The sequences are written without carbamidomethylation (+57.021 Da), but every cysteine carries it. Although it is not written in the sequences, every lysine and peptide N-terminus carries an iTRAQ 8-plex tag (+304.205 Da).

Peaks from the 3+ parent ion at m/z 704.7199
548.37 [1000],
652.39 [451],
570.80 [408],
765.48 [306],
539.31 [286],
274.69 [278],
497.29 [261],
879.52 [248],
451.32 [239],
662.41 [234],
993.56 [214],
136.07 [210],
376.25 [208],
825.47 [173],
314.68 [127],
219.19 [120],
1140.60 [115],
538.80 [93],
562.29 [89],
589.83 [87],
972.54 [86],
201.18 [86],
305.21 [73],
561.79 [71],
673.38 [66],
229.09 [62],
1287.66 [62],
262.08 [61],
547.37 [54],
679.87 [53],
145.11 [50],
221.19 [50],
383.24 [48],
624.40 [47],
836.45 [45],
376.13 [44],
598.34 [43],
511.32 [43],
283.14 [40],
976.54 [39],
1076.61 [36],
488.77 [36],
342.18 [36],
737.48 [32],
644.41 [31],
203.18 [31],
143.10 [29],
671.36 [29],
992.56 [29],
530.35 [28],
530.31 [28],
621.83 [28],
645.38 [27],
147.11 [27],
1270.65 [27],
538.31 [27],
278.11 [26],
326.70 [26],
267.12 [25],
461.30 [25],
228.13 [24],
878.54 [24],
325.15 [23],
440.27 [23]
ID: AYLLNNM(+15.99)FYNPK
How sure: secure, 99%
Alternative assignments: none
Monoisotopic mass: 2111.1335 Da; Precursor error: +2.1 ppm; Backbone bonds with an ion: 11 of 11; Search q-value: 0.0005; Measured neutral mass: 2111.138 Da; Residues whose order the peaks leave open: none
Fragment annotation:
548.37 [1000] <y2>,
652.39 [451] <b3>,
570.80 [408] <unknown>,
765.48 [306] <b4>,
539.31 [286] <b2>,
274.69 [278] <y2++>,
497.29 [261] <unknown>,
879.52 [248] <b5>,
451.32 [239] <y1>,
662.41 [234] <y3>,
993.56 [214] <b6>,
136.07 [210] <Imm-Y>,
376.25 [208] <b1>,
825.47 [173] <y4>,
314.68 [127] <unknown>,
219.19 [120] <unknown>,
1140.60 [115] <b7>,
538.80 [93] <unknown>,
562.29 [89] <unknown>,
589.83 [87] <unknown>,
972.54 [86] <y5>,
201.18 [86] <unknown>,
305.21 [73] <whole tag>,
561.79 [71] <unknown>,
673.38 [66] <unknown>,
229.09 [62] <int(NN)>,
1287.66 [62] <b8>,
262.08 [61] <int(NM(+15.99))>,
547.37 [54] <unknown>,
679.87 [53] <unknown>,
145.11 [50] <unknown>,
221.19 [50] <unknown>,
383.24 [48] <unknown>,
624.40 [47] <a3>,
836.45 [45] <unknown>,
376.13 [44] <int(NNM(+15.99))>,
598.34 [43] <unknown>,
511.32 [43] <a2>,
283.14 [40] <unknown>,
976.54 [39] <b6-NH3>,
1076.61 [36] <b7-CH4SO>,
488.77 [36] <unknown>,
342.18 [36] <int(LNN)>,
737.48 [32] <a4>,
644.41 [31] <unknown>,
203.18 [31] <unknown>,
143.10 [29] <unknown>,
671.36 [29] <unknown>,
992.56 [29] <unknown>,
530.35 [28] <unknown>,
530.31 [28] <unknown>,
621.83 [28] <unknown>,
645.38 [27] <y3-NH3>,
147.11 [27] <unknown>,
1270.65 [27] <b8-NH3>,
538.31 [27] <unknown>,
278.11 [26] <int(YN)>,
326.70 [26] <unknown>,
267.12 [25] <unknown>,
461.30 [25] <unknown>,
228.13 [24] <int(LN)>,
878.54 [24] <unknown>,
325.15 [23] <unknown>,
440.27 [23] <unknown>

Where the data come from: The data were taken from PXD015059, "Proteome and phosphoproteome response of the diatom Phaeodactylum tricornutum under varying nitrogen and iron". Taxon: Phaeodactylum tricornutum. Conditions of this sample: material: cells. Proteolytic enzyme: trypsin. The spectra were recorded on LTQ Orbitrap Velos.